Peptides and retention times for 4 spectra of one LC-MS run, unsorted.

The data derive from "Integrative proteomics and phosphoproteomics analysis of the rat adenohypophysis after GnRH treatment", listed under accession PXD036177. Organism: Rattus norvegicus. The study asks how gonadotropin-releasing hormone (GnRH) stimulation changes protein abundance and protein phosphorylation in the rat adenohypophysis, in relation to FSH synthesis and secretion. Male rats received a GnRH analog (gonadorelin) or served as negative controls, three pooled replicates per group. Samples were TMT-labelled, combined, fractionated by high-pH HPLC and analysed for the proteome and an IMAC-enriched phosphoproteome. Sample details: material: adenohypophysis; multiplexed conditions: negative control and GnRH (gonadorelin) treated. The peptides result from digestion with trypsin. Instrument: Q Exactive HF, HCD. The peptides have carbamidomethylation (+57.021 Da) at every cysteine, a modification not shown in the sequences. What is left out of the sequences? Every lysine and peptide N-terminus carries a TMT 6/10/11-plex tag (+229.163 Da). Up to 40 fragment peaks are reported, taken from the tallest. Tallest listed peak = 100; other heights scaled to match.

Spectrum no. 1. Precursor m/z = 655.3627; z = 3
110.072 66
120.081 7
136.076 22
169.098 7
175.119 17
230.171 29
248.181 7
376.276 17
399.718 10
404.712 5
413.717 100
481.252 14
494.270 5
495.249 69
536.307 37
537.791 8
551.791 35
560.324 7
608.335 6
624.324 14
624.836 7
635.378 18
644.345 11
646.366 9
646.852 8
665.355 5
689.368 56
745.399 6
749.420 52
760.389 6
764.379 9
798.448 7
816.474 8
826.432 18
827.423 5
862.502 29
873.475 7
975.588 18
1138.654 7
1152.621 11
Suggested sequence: TGATEHYLINVCK
Probability: 0.99
Peaks accounted for: 110.072 imm(H); 136.076 imm(Y); 230.171 whole tag; 376.276 y1; 404.712 b6-H2O++; 413.717 b6++; 495.249 b7++; 536.307 y2; 551.791 b8++; 560.324 b4; 608.335 b9++; 635.378 y3; 665.355 b10++; 689.368 b5; 749.420 y4; 826.432 b6; 862.502 y5; 975.588 y6; 1138.654 y7
Retention time: 34.2 min

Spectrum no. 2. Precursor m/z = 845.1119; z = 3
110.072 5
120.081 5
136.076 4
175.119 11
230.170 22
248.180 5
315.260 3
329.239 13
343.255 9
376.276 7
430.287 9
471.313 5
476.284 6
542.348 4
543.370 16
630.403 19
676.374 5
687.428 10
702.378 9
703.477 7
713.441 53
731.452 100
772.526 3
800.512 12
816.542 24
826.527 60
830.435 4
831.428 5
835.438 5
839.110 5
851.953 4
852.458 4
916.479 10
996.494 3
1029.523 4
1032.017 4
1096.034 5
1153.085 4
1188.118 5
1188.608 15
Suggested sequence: LQAFGFCEYKEPESTLR
Probability: 0.99
Peaks accounted for: 120.081 imm(F); 136.076 imm(Y); 175.119 y1; 230.170 whole tag; 315.260 a1; 343.255 b1; 471.313 b2; 476.284 y4; 542.348 b3; 676.374 y9++; 702.378 y6; 831.428 y7; 839.110 parent-H2O+++; 851.953 b10++; 852.458 b10++ M+1; 916.479 b11++; 996.494 y14++; 1029.523 b13++; 1032.017 y15++; 1096.034 y16++
Retention time: 45.7 min

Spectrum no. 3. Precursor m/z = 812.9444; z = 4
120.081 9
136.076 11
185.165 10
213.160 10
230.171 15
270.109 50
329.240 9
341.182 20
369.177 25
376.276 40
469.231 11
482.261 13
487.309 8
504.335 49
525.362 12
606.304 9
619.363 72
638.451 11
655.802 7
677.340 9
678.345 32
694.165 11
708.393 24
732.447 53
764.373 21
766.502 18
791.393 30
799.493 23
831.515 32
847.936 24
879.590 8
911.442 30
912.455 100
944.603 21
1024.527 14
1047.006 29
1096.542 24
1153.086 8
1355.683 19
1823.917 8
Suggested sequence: ILFHGEGDQEPELEPGDVIIVLDQK
Probability: 0.99
Peaks accounted for: 120.081 imm(F); 185.165 int. VI-CO; 213.160 int. VI; 230.171 whole tag; 270.109 int. PGD; 369.177 int. PGDV; 376.276 y1; 469.231 int. EPEL; 482.261 int. PGDVI; 487.309 y2-NH3; 504.335 y2; 619.363 y3; 678.345 b10++; 732.447 y4; 791.393 b12++; 831.515 y5; 847.936 b13++; 912.455 b14++; 944.603 y6; 1047.006 b17++; 1096.542 b18++; 1153.086 b19++; 1355.683 b10; 1823.917 b14
Looks chimeric with: VPVLQLDSGNYLFSASAICR (3+), giving 525.362 b3; 606.304 y5; 677.340 y6; 764.373 y7; 766.502 b5; 879.590 b6; 911.442 y8; 1024.527 y9
Retention time: 51.8 min

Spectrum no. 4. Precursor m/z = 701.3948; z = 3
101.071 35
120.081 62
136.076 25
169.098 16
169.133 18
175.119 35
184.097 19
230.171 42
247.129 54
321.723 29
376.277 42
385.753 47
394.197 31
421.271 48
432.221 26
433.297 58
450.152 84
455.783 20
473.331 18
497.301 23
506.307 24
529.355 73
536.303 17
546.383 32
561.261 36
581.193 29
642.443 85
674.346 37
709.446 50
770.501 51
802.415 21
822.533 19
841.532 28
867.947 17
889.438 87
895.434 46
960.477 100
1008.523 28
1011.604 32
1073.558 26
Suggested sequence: VSLLQASTLASQLEQER
Probability: 0.99
Peaks accounted for: 101.071 imm(Q); 175.119 y1; 230.171 whole tag; 432.221 y3; 529.355 b3; 561.261 y4; 642.443 b4; 674.346 y5; 770.501 b5; 802.415 y6; 841.532 b6; 889.438 y7; 960.477 y8; 1011.604 b8-H2O; 1073.558 y9
Retention time: 49.1 min